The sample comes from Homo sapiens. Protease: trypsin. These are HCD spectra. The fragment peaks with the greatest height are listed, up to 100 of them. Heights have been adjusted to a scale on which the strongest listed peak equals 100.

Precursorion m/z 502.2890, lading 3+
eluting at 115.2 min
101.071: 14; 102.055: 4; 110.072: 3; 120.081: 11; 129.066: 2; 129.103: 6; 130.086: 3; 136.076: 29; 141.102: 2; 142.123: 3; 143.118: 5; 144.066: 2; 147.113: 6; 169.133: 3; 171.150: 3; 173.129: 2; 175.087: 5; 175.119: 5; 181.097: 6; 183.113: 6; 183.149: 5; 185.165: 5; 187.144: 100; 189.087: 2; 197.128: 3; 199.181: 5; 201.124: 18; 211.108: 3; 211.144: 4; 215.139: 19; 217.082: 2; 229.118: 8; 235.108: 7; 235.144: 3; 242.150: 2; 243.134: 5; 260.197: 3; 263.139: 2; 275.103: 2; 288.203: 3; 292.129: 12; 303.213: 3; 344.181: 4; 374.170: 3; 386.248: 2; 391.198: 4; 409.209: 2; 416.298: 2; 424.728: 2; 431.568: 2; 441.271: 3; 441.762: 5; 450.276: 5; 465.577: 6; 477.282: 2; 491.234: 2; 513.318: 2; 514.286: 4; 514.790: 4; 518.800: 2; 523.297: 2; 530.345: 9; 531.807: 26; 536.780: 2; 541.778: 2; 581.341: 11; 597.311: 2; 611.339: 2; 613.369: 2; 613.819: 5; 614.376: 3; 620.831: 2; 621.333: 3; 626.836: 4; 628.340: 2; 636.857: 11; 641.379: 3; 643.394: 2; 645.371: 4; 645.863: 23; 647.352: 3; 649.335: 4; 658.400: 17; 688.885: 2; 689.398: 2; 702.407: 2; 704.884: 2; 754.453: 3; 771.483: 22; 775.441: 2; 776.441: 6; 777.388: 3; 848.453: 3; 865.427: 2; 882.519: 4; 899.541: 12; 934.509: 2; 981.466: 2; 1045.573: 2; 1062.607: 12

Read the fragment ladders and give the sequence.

Charge 3+ and m/z 502.2890 put the neutral mass of the precursor at 1503.845 Da.

Reading from the C-terminal end, the y series starts at water plus a proton (19.018):
y1 147.113: +128.095 = K
y2 303.213: +156.100 = R
y3 416.298: +113.085 = L/I
y4 530.345: +114.047 = N
y5 658.400: +128.055 = Q
y6 771.483: +113.083 = L/I
y7 899.541: +128.058 = Q
y8 1062.607: +163.066 = Y
The last y ion falls 442.25 short of MH+, which corresponds to unidentified residues

Start at 1.007 (a proton) and follow the b series from the N-terminus:
b2 215.139: +214.132 = a gap that may be L/I + T (this step gives no order)
b3 344.181: +129.042 = E

From b 344.181, y 1062.607 and the neutral mass: 99.07 = V

Combined: {214.132}EVYQLQNLRK. These steps give only the mass of each gap. L is written for L/I.

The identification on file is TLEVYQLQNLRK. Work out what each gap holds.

TL accounts for the 214.132 gap (calc. 214.132).
Peptide mass: 1503.841 Da (calculated).

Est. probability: 0.99
Fragment ions:
* 101.071 = immonium Q
* 102.055 = immonium E
* 129.103 = y1-H2O
* 130.086 = y1-NH3
* 136.076 = immonium Y
* 147.113 = y1
* 187.144 = a2
* 197.128 = b2-H2O
* 201.124 = int(EV-CO)
* 211.108 = int(EV-H2O)
* 215.139 = b2
* 229.118 = int(EV)
* 235.144 = int(VY-CO)
* 242.150 = int(QL)
* 243.134 = int(LE)
* 263.139 = int(VY)
* 292.129 = int(YQ)
* 303.213 = y2
* 344.181 = b3
* 386.248 = y6²⁺
* 391.198 = int(VYQ)
* 416.298 = y3
* 441.762 = y7-NH3²⁺
* 450.276 = y7²⁺
* 513.318 = y4-NH3
* 523.297 = y8-NH3²⁺
* 530.345 = y4
* 531.807 = y8²⁺
* 581.341 = y9²⁺
* 636.857 = y10-H2O²⁺
* 641.379 = y5-NH3
* 645.863 = y10²⁺
* 658.400 = y5
* 702.407 = y11²⁺
* 754.453 = y6-NH3
* 771.483 = y6
* 882.519 = y7-NH3
* 899.541 = y7
* 1045.573 = y8-NH3
* 1062.607 = y8